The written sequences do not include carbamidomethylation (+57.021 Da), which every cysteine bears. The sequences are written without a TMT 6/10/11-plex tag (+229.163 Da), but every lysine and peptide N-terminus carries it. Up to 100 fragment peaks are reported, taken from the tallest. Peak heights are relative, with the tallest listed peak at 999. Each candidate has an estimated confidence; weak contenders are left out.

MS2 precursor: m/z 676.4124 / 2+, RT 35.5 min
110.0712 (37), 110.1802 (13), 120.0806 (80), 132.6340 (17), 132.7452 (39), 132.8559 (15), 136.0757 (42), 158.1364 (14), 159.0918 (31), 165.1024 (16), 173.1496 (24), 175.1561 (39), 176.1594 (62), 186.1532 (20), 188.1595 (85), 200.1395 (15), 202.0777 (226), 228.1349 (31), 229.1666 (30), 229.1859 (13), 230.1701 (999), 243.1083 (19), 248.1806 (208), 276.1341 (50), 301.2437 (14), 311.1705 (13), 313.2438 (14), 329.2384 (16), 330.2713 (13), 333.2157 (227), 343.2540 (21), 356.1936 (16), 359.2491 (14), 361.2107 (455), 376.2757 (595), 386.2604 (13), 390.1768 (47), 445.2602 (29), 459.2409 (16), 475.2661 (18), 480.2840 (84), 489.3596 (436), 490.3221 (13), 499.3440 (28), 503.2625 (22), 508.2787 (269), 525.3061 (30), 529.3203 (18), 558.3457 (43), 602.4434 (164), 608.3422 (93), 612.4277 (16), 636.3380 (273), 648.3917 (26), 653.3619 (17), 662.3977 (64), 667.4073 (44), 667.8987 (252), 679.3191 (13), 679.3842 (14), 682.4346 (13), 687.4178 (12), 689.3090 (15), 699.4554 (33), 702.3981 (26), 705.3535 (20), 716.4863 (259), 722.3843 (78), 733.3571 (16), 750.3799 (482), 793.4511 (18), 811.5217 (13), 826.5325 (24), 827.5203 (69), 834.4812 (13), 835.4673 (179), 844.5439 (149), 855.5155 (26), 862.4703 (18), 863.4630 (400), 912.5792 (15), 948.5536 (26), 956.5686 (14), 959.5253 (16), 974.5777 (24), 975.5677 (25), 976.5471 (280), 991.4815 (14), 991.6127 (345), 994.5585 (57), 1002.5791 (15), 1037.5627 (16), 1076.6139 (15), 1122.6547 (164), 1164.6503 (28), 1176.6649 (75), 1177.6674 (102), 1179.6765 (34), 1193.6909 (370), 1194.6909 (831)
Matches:
1. MFQNIIK (99%)
Mods: only the fixed ones
Molecular formula: C57[13C]8H108N12[15N]2O14S
Calculated monoisotopic mass: 1350.8099 Da
Bonds covered: 6 of 6
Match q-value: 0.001
Order taken from the database: none
Fragment ions: 120.0806 is imm. F; 200.1395 is int(NI-CO); 228.1349 is int(NI); 230.1701 is intact tag; 243.1083 is int(QN); 276.1341 is int(FQ); 333.2157 is a1; 356.1936 is int(QNI); 359.2491 is y1-NH3; 361.2107 is b1; 376.2757 is y1; 390.1768 is int(FQN); 480.2840 is a2; 489.3596 is y2; 503.2625 is int(FQNI); 508.2787 is b2; 602.4434 is y3; 608.3422 is a3; 636.3380 is b3; 667.4073 is precursor-H2O²⁺; 667.8987 is precursor-NH3²⁺; 699.4554 is y4-NH3; 716.4863 is y4; 722.3843 is a4; 733.3571 is b4-NH3; 750.3799 is b4; 827.5203 is y5-NH3; 835.4673 is a5; 844.5439 is y5; 863.4630 is b5; 948.5536 is a6; 959.5253 is b6-NH3; 974.5777 is y6-NH3; 976.5471 is b6; 991.6127 is y6

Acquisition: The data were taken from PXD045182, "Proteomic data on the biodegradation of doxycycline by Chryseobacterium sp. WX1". Sample from Chryseobacterium sp. P567. Recorded for this sample: strain: WX1; material: cells; time: 24 h; medium: doxycycline degradation medium. For digestion, trypsin was used. Measured on Orbitrap Exploris 480 (HCD).